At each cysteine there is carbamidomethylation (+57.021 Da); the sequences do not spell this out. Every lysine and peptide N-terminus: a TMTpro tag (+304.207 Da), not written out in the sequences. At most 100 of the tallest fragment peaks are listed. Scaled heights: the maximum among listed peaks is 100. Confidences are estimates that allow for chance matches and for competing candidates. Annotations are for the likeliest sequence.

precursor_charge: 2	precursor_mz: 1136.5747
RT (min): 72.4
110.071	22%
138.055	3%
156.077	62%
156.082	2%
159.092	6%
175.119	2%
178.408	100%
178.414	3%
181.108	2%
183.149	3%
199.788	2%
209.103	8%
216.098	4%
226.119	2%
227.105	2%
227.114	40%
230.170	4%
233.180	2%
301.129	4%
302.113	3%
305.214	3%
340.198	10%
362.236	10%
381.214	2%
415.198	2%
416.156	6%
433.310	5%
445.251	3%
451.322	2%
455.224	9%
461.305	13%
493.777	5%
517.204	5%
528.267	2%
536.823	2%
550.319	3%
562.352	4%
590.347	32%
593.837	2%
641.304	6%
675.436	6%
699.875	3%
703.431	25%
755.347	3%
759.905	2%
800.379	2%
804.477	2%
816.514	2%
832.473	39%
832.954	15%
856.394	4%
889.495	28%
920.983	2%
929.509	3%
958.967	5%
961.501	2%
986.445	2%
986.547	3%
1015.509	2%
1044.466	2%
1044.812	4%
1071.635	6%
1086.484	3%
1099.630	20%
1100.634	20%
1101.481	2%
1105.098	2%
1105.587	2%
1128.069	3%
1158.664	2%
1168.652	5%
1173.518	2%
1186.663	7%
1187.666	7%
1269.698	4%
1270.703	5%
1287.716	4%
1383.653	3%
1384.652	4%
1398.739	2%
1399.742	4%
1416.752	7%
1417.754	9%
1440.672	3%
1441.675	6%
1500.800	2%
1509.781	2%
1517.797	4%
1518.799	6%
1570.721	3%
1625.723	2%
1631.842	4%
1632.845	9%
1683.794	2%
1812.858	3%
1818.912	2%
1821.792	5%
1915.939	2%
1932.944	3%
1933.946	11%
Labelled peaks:
* 156.077 = y1
* 227.114 = y2
* 340.198 = y3
* 455.224 = y4
* 641.304 = y5
* 755.347 = y6
* 856.394 = y7
* 1086.484 = y9
* 1173.518 = y10
* 1383.653 = y12
* 1440.672 = y13
* 362.236 = b1
* 461.305 = b2
* 590.347 = b3
* 703.431 = b4
* 832.473 = b5
* 889.495 = b6
* 986.547 = b7
* 1099.630 = b8
* 1186.663 = b9
* 1287.716 = b10
* 1416.752 = b11
* 1517.797 = b12
* 1631.842 = b13
* 1932.944 = b15
* 209.103 = y2-H2O
* 1168.652 = b9-H2O
* 1269.698 = b10-H2O
* 1398.739 = b11-H2O
* 1915.939 = b15-NH3
* 433.310 = a2
* 562.352 = a3
* 675.436 = a4
* 804.477 = a5
* 1071.635 = a8
* 1158.664 = a9
* 1128.069 = parent-NH3²⁺
* 216.098 = internal-TN
* 301.129 = internal-NW
* 302.113 = internal-WD
* 415.198 = internal-WDI
* 416.156 = internal-NWD
* 517.204 = internal-TNWD
* 528.267 = internal-PLSTE
* 110.071 = imm H
* 159.092 = imm W
* 305.214 = intact tag
* 1100.634 = b8 isotope
* 1187.666 = b9 isotope
* 1270.703 = b10-H2O isotope
* 1384.652 = y12 isotope
* 1417.754 = b11 isotope
* 1518.799 = b12 isotope
What it could be:
1. GVEIEGPLSTETNWDIAH 99%
Modified residues: only the fixed ones
Formula: C94[13C]7H155N23[15N]2O34
Calculated mass: 2271.1344 Da
Matched intensity: 67%
Bond coverage: 17 of 17
Taxon: Homo sapiens
Peptide ends: one end was not made by the enzyme

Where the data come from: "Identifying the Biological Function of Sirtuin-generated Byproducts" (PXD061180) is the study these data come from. Sampled organism(s): Homo sapiens. Sample details: strain: HCT116; material: cell lysate; extract: soluble fraction after 48-58 °C heat gradient; multiplexed treatments: water control, O-acetyl-ADP-ribose, ADP-ribose, nicotinamide, NAD, AMP (1 mM each). Proteolytic enzyme: trypsin. Precursors were fragmented using HCD; instrument: Orbitrap Fusion Lumos.